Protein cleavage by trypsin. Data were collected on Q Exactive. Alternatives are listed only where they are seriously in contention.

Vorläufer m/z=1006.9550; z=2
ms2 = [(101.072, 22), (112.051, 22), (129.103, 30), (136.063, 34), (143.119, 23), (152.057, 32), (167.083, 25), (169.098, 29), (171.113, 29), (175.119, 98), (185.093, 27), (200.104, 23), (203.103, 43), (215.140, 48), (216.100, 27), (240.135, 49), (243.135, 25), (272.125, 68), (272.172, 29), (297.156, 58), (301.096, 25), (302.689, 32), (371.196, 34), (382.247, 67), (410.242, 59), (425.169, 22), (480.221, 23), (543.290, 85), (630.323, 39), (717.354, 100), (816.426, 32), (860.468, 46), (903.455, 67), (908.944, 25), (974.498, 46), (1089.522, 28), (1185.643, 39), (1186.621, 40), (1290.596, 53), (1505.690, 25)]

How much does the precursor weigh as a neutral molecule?
2011.895 Da, calculated as (m/z − 1.00728) × 2.

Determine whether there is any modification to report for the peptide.
Yes. Mods: phosphorylation on S3.

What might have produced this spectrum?
GLS[Phospho]GLSQSNDASVSSPAAER (85%)

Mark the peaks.
imm. Q (101.07), a2 (143.12), int(SP-H2O) (167.08), int(PA) (169.10), b2 (171.11), y1 (175.12), int(SP) (185.09), int(SQ) (216.10), b3-H3PO4 (240.14), int(SSP) (272.13), b4-H3PO4 (297.16), int(VSSP) (371.20), b5-H3PO4 (410.24), y5 (543.29), y6 (630.32), y7 (717.35), y8 (816.43), y9 (903.46), y10 (974.50), y11 (1089.52), y13 (1290.60), y15 (1505.69)

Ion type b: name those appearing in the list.
b2.

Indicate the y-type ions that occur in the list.
y1, y5, y6, y7, y8, y9, y10, y11, y13 and y15.

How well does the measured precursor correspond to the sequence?
The calculated m/z equals 1006.9497; accordingly, the error equals +5.3 ppm.